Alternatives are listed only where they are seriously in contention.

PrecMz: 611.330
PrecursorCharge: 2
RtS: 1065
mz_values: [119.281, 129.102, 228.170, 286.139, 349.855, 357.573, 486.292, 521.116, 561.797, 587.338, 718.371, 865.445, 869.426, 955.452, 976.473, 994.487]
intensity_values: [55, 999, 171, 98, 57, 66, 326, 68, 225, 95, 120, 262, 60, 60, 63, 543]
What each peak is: 129.10 y1-H2O | 228.17 b2 | 486.29 y4 | 561.80 y9++ | 587.34 y5 | 718.37 y6 | 865.45 y7 | 976.47 y8-H2O | 994.49 y8
Suggested sequence: VKEFMTPLEK
Confidence: 99%
Modifications: none
Chemical formula: C56H92N12O16S
Calculated monoisotopic mass: 1220.6475 Da
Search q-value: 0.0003
Source protein: IMP dehydrogenase (CPZ25_008460, A0A4P9C9K0)
Organism: Eubacterium maltosivorans
Order taken from the database: P7-K10

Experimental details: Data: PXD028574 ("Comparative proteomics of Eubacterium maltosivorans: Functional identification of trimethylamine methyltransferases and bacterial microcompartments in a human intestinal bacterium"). The sample derives from Eubacterium maltosivorans. Sample conditions: material: cells; medium: basal medium with 2.5 g/L peptone and 2.5 g/L yeast extract; treatment: carnitine; dose: 20 mM; time: late exponential phase. The digest was prepared with trypsin. Mass spectrometer: Orbitrap Exploris 480. Fragmentation method: HCD.